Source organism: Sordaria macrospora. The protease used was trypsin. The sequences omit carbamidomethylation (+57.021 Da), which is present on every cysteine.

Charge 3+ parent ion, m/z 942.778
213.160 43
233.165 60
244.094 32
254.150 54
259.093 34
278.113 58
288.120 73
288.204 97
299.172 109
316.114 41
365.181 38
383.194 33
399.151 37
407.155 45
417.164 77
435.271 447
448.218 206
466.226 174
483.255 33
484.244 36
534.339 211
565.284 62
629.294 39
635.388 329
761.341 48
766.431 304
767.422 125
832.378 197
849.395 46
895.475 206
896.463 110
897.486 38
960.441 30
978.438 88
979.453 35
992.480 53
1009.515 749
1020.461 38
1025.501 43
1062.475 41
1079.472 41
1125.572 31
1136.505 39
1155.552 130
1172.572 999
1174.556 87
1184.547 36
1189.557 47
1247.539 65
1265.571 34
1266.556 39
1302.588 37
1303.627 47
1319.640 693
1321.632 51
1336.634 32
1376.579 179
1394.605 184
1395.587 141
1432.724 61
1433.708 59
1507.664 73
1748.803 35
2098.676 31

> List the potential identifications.
QGITTYNAETGEELFYNEMTVFLR (confidence 99%)

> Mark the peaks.
288.204	y2 +LR
435.271	y3 +F
534.339	y4 +V
635.388	y5 +T
766.431	y6 +M
895.475	y7 +E
1009.515	y8 +N
1172.572	y9 +Y
1319.640	y10 +F
1432.724	y11 +L
299.172	b3 +QGI
849.395	b8
978.438	b9 +E
1136.505	b11 +TG
1265.571	b12 +E
1394.605	b13 +E
1507.664	b14 +L
992.480	y8-17
1155.552	y9-17
383.194	b4-17
483.255	b5-18
484.244	b5-17
761.341	b7-17
832.378	b8-17
960.441	b9-18
1062.475	b10-17
1247.539	b12-18
1376.579	b13-18
244.094	int(NE)
259.093	int(EE)
278.113	int(YN)
288.120	int(ETG)
316.114	int(GEE)
407.155	int(YNE)
417.164	int(ETGE)